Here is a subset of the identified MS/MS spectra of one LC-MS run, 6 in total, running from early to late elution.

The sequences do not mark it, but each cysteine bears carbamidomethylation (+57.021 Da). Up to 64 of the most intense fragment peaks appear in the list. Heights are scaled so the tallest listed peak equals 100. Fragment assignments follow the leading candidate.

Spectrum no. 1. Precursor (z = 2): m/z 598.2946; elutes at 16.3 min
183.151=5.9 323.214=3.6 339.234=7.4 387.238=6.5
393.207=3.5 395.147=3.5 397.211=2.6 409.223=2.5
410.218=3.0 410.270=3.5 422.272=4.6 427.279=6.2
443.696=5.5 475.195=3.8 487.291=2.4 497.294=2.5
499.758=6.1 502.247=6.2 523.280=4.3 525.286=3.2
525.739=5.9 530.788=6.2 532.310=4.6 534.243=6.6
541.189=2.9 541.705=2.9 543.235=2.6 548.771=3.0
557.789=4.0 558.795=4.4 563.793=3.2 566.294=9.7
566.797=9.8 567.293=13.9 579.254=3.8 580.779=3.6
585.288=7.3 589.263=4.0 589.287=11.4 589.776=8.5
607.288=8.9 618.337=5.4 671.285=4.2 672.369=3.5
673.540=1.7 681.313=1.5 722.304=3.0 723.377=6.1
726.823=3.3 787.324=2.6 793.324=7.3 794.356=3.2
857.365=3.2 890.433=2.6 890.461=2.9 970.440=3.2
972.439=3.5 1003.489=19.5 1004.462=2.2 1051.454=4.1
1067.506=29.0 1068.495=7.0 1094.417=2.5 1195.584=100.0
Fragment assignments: 409.223: y3 +AYR | 671.285: y5 +M[Oxidation]D | 970.440: y8 +IAD | 534.243: y9^2 +P | 339.234: b3 +KPI | 410.270: b4 +A | 607.288: y5-64 | 1003.489: y9-64 | 502.247: y9-64^2 | 525.739: y9-17^2 | 566.294: prec-64^2 | 589.287: prec-18^2 | 589.776: prec-17^2 | 1195.584: prec | 566.797: prec-64^2 M+1
Candidates:
1. KPIADM[Oxidation]DAYR (prob. 90%)
Modified residues: oxidation on M6 | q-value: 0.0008 | From protein: NADP-dependent malic enzyme (CCNA_03663, A0A0H3CFK2) | Residues: 417-426 | Stretches of unproven order: M6-D7, A8-R10

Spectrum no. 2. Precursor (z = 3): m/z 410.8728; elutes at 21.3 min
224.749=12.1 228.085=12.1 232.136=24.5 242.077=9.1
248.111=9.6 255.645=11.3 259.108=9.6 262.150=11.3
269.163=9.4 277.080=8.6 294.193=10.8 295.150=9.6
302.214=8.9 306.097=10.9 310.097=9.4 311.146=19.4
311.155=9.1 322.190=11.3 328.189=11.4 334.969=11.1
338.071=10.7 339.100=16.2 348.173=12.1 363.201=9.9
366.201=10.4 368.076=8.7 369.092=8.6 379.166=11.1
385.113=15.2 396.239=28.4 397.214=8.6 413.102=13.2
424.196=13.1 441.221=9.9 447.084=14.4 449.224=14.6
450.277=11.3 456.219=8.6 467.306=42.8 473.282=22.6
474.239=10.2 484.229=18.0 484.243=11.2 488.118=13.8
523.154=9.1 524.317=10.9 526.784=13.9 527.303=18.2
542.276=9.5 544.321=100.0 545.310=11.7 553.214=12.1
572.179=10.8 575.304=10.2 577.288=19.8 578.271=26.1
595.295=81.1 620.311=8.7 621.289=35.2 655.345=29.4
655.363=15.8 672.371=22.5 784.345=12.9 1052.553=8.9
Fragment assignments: 232.136: y2 +GR | 484.229: y4 +HD | 621.289: y5 +H | 311.146: y5^2 | 784.345: y6 +Y | 449.224: y7^2 +L | 542.276: y9^2 +VS
Candidates:
1. FVSLYHHDGR (prob. 90%)
Modified residues: none | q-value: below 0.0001 | From protein: Uncharacterized protein (CCNA_02363, A0A0H3CAG7) | Residues: 17-26 | Stretches of unproven order: V2-S3, H7-D8, G9-R10

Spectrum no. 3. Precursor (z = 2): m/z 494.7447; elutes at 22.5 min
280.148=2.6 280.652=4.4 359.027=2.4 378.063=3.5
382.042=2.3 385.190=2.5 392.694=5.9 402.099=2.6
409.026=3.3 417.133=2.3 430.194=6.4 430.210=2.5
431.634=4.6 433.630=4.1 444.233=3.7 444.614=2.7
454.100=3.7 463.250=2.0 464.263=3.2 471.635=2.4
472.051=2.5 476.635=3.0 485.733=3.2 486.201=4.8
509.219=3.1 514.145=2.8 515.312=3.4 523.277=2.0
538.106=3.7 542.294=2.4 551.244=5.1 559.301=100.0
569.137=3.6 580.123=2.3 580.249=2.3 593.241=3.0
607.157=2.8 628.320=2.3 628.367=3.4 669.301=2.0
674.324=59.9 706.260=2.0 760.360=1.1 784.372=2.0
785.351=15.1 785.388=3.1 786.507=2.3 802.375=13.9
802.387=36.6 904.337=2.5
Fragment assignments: 559.301: y4 | 280.148: y4^2 | 674.324: y5 +D | 802.387: y6 +Q | 430.194: b4 | 444.233: y3-18 | 784.372: y6-18 | 785.351: y6-17 | 392.694: y6-18^2 | 485.733: prec-18^2 | 385.190: int. PTW
Candidates:
1. SVQDPTWR (prob. 90%)
Modified residues: none | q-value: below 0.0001 | From protein: Cobalt-zinc-cadmium resistance protein czcC (CCNA_02471, A0A0H3CAK6) | Residues: 265-272 | Stretches of unproven order: S1-V2, P5-R8

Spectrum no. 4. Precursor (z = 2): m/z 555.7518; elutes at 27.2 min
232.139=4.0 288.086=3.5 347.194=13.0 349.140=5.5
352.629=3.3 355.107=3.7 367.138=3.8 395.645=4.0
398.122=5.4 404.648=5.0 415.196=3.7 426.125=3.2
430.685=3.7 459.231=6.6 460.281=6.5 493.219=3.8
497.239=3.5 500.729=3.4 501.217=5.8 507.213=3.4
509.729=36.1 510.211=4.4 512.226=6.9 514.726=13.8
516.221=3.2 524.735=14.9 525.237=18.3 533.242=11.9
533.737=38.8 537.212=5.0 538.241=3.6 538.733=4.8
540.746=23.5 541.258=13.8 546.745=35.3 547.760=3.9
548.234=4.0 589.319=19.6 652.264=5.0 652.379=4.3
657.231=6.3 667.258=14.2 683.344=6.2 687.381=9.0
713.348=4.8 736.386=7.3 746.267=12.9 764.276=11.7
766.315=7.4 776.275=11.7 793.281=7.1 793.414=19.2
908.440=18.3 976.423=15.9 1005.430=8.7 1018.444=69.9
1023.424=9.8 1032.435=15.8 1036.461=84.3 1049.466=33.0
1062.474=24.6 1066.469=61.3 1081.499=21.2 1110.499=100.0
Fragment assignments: 347.194: y3 +AEK | 460.281: y4 +I | 589.319: y5 +E | 736.386: y6 +F | 793.414: y7 +G | 908.440: y8 +D | 512.226: y9^2 +D | 546.745: prec-18^2 | 1110.499: prec
Candidates:
1. SDDGFEIAEK (prob. 90%)
Modified residues: none | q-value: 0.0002 | From protein: ATP-dependent DNA helicase recG (recG, A0A0H3C9J8) | Residues: 612-621 | Stretches of unproven order: A8-K10

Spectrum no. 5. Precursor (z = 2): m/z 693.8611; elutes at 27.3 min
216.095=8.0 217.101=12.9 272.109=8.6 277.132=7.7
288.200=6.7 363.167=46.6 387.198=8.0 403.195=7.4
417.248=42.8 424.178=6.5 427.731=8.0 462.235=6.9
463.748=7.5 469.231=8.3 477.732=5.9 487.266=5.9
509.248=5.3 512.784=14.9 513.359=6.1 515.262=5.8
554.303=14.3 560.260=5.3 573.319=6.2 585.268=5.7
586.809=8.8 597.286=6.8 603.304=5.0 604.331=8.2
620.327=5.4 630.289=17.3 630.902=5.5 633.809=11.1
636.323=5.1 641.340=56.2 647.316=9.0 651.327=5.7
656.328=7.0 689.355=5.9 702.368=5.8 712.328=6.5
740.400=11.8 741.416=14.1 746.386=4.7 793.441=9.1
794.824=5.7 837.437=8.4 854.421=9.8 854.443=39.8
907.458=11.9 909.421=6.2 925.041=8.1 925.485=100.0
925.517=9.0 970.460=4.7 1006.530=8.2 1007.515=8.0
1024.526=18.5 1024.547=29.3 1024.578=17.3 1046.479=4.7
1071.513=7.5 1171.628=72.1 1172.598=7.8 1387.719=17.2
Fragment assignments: 288.200: y2 +IR | 417.248: y3 +E | 554.303: y4 +H | 641.340: y5 +S | 740.400: y6 +V | 854.443: y7 +N | 427.731: y7^2 | 925.485: y8 +A | 1024.547: y9 +V | 512.784: y9^2 | 1171.628: y10 +F | 216.095: b2 +SQ | 363.167: b3 +F | 462.235: b4 +V | 647.316: b6 +AN | 746.386: b7 +V | 970.460: b9 +SH | 837.437: y7-17 | 907.458: y8-18 | 1006.530: y9-18 | 1007.515: y9-17 | 515.262: b5-18 | 630.289: b6-17
Candidates:
1. SQFVANVSHEIR (prob. 99%)
Modified residues: none | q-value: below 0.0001 | From protein: histidine kinase (CCNA_03066, A0A0H3CC97) | Residues: 325-336 | Stretches of unproven order: S1-Q2, I11-R12

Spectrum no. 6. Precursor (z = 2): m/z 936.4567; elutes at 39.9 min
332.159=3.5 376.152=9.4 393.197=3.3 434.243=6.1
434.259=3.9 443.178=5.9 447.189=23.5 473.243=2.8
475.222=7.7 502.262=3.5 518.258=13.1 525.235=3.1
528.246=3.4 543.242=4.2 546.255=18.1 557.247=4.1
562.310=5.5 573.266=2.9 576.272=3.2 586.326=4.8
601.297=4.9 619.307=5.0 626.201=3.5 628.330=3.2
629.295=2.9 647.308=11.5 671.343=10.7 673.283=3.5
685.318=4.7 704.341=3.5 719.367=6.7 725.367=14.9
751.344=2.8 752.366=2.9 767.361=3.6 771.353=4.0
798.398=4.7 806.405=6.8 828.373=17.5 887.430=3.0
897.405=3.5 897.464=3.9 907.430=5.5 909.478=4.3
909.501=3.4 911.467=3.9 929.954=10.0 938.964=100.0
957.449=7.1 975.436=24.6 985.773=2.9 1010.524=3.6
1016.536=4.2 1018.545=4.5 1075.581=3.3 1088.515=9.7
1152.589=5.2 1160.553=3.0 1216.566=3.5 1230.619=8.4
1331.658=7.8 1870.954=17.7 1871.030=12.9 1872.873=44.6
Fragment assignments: 393.197: y3 +AM[Oxidation]R | 771.353: y6 +SQY | 828.373: y7 +G | 975.436: y8 +F | 1088.515: y9 +L | 1216.566: y10 +Q | 751.344: y13^2 +GDI | 543.242: b6 | 897.464: b9 +IQL | 525.235: b6-18 | 767.361: b8-17
Candidates:
1. VDGVGDIQLFGSQYAM[Oxidation]R (prob. 90%)
Modified residues: oxidation on M16 | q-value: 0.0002 | From protein: Efflux pump membrane transporter (acrB2, A0A0H3C4R5) | Residues: 170-186 | Stretches of unproven order: V1-V4, G5-D6, S12-Y14, A15-R17

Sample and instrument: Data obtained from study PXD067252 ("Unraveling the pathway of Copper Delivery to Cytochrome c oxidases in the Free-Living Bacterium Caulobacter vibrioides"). Material from Caulobacter vibrioides NA1000 was analysed. Experimental condition: strain: NA1000; material: whole cells. enzyme=trypsin. What were the spectra measured on? timsTOF Pro.